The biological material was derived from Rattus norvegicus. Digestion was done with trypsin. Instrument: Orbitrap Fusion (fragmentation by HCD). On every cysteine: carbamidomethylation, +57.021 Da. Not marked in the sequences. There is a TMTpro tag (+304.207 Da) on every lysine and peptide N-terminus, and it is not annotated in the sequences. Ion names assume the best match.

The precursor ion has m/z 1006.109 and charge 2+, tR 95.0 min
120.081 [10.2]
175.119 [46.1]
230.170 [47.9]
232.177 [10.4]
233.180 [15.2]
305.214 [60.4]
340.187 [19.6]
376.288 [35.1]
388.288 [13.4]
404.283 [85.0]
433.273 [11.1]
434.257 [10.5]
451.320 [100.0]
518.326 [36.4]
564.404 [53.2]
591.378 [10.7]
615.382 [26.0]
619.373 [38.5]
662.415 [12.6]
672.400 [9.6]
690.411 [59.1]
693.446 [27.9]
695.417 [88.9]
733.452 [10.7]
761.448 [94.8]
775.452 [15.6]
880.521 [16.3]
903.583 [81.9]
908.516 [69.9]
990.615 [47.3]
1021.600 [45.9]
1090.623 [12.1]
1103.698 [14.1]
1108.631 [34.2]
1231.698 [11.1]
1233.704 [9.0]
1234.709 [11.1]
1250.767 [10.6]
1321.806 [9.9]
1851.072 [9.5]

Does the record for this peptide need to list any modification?
No, nothing to report.

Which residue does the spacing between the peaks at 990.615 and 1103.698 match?
A gap of 113.083 fits leucine or isoleucine (L/I), residue mass 113.084.

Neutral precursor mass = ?
With 1.00728 as the proton mass, (m/z − 1.00728) × 2 = 2010.203 Da.

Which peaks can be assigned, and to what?
y1 = 451.320 | y2 = 564.404 | y3 = 693.446 | y5 = 903.583 | y6 = 990.615 | y7 = 1103.698 | y8 = 1250.767 | y9 = 1321.806 | b1 = 404.283 | b2 = 518.326 | b3 = 619.373 | b4 = 690.411 | b5 = 761.448 | b6 = 908.516 | b7 = 1021.600 | b8 = 1108.631 | b4-H2O = 672.400 | b8-H2O = 1090.623 | a1 = 376.288 | a3 = 591.378 | a4 = 662.415 | a5 = 733.452 | a6 = 880.521 | int PLE = 340.187 | imm. F = 120.081 | whole tag = 305.214

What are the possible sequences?
VNTAAFLSPLELK
Conf.: confident, 99%

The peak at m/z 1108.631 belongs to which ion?
mz=1108.631; ion=b8; description=the first 8 residues (VNTAAFLS), charge 1+

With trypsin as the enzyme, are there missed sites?
No.

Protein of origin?
CD2-associated protein (Cd2ap, F1LRS8), residues 556 to 568.